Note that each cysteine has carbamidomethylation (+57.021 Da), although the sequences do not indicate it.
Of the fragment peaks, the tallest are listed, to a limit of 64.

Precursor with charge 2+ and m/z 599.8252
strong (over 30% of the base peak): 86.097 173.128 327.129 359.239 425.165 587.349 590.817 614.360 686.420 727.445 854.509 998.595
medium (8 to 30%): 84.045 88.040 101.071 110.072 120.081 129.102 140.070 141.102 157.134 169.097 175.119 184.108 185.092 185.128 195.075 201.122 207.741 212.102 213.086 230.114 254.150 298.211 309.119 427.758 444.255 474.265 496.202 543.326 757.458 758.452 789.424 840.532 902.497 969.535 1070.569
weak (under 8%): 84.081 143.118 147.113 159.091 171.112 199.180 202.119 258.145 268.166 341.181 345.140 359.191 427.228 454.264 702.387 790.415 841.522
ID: QTDPAVLDALR
Estimated probability: 99%
Other candidates: none close
Modified residues: none | Molecular formula: C51H87N15O18 | Bonds covered: 8 of 10 | Protein: Ribosomal RNA small subunit methyltransferase B (RAM_14055, A0A9R0NV98) | Location: 100-110 | Residues whose order the peaks leave open: Q1-T2, A9-L10
Marked peaks:
immonium Q-NH3	84.045
immonium L/I	86.097
immonium D	88.040
a1+	101.071
internal-PA-CO	141.102
internal-AV-CO	143.118
internal-AL-CO	157.134
internal-PA	169.097
internal-AV	171.112
y1+	175.119
internal-AL	185.128
a2+	202.119
b2-H2O+	212.102
b2-NH3+	213.086
b2+	230.114
internal-PAV	268.166
b3-H2O+	327.129
b3+	345.140
y3+	359.239
b4-NH3+	425.165
y8++	427.758
y4+	474.265
b5-NH3+	496.202
y5+	587.349
precursor-H2O++	590.817
y6+	686.420
y7+	757.458
y8+	854.509
y9+	969.535

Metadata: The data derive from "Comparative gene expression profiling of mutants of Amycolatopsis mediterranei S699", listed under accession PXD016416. Sample origin: Amycolatopsis mediterranei S699. The sample: material: cells. enzyme=trypsin. Spectra from Q Exactive.